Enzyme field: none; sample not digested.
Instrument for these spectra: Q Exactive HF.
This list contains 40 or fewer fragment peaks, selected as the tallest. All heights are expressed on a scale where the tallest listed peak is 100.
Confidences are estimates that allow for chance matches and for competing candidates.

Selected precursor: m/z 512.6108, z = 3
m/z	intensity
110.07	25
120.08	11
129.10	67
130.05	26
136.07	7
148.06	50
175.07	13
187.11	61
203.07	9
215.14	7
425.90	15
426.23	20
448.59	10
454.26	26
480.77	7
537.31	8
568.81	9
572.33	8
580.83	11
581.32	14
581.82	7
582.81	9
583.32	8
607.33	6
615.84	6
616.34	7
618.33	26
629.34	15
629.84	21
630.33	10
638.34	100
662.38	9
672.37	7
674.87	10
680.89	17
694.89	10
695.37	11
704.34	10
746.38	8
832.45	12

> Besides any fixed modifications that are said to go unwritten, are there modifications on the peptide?
No.

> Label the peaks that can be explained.
imm. F (120.08), y1-H2O (130.05), y1 (148.06), a2 (175.07), b2 (203.07), b4-H2O (426.23), b5 (572.33), b10²⁺ (581.32), b11-H2O²⁺ (629.34), b11-NH3²⁺ (629.84), b11²⁺ (638.34), b12²⁺ (694.89), y6 (746.38)

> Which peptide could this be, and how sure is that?
  DSLKKAFSRQNIE (high, 99%)

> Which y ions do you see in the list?
y1 and y6.